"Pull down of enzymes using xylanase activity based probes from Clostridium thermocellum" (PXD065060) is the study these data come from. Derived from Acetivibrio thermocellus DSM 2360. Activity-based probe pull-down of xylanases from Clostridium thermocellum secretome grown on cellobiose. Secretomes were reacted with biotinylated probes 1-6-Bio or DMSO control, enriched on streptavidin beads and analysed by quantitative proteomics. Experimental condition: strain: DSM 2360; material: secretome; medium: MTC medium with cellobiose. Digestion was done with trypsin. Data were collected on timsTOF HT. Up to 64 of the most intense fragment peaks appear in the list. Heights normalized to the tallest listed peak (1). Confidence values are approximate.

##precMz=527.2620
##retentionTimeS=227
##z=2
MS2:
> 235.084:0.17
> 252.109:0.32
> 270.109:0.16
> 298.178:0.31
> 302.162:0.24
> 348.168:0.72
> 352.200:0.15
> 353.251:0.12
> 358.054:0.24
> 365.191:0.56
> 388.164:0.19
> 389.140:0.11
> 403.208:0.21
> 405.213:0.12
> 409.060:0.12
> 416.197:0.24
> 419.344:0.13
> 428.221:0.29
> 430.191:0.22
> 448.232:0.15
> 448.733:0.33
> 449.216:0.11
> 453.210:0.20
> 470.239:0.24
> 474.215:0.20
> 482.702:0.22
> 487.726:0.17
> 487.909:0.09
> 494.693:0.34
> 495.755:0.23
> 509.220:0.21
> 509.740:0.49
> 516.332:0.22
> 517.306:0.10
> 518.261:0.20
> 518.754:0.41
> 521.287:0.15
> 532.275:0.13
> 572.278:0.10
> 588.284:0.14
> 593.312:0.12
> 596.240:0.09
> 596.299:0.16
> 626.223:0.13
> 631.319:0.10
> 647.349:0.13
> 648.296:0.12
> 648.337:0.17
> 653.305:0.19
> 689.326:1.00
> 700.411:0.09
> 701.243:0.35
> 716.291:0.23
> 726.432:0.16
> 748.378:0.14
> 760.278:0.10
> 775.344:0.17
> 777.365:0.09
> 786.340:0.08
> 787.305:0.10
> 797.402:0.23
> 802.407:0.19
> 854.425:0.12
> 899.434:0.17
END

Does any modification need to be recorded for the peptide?
No, there is none to report.

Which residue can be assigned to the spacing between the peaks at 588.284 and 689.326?
It works out to 101.042, which fits threonine (T) (residue mass 101.048).

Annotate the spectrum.
y3 = 388.164 | y5 = 588.284 | y6 = 689.326 | y7 = 802.407 | y8++ = 470.239 | b2 = 252.109 | b3 = 365.191 | b7 = 797.402 | b2-NH3 = 235.084 | b3-NH3 = 348.168 | b4-H2O = 448.232 | b4-NH3 = 449.216 | b6-H2O = 648.337 | precursor-H2O++ = 518.261 | precursor-NH3++ = 518.754 | HIT internal = 352.200

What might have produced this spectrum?
- NHITTVMTH 99%

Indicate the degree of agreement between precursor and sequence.
m/z (calc) = 527.2609; error = +2.0 ppm.